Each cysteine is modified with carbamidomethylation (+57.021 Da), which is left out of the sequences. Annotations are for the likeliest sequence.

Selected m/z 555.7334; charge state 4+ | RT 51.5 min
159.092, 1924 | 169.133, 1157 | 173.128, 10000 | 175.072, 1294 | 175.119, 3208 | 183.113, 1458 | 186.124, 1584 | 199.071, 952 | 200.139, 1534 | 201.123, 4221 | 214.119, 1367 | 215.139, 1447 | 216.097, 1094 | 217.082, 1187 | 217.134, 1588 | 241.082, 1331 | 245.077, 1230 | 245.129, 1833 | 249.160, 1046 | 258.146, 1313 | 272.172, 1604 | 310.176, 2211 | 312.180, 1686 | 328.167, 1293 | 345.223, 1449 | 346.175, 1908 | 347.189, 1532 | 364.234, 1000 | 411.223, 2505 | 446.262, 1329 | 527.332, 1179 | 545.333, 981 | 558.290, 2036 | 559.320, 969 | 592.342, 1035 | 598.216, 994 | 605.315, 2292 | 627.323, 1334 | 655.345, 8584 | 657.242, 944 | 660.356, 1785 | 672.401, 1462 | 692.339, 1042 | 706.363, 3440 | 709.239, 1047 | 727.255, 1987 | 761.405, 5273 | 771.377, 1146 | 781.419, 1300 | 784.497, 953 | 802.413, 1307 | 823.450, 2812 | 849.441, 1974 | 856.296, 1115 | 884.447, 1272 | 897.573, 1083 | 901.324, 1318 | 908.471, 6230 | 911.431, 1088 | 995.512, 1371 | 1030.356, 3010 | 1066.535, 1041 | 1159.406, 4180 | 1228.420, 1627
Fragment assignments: 310.176 [y2]; 411.223 [y3]; 558.290 [y4]; 655.345 [y5]; 802.413 [y6]; 175.072 [b2]; 657.242 [b6]; 901.324 [b8]; 1030.356 [b9]; 1159.406 [b10]; 884.447 [y7-NH3]; 328.167 [int PFT-H2O]; 346.175 [int PFT]
Peptide matches:
  SSEESHEDEECVFPFTYK (99%)
PTMs: only the fixed ones; Molecular formula: C96H134N22O37S; Theoretical neutral mass: 2218.9001 Da; Mass error: +2.0 ppm; Matched intensity: 25%; Cleavages seen: 10 of 17; Protein match: Binder of sperm 1 (rsvp14, B7VBV2); Residues: 34-51; Protein's organism: Ovis aries; Measured neutral mass: 2218.904 Da; Order taken from the database: E3-H6, E7-D8, C11-V12, Y17-K18
Likely co-fragmented peptide: SLFTDVVAEK/2 at m/z 554.80, with 201.123 [b2]; 347.189 [y3]; 446.262 [y4]; 545.333 [y5]; 660.356 [y6]; 761.405 [y7]; 908.471 [y8]

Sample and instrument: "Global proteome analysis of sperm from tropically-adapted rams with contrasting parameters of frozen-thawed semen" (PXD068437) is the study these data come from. organism=Ovis aries. Sample conditions: strain: hair sheep. The protease here was trypsin. Measured on Q Exactive Plus.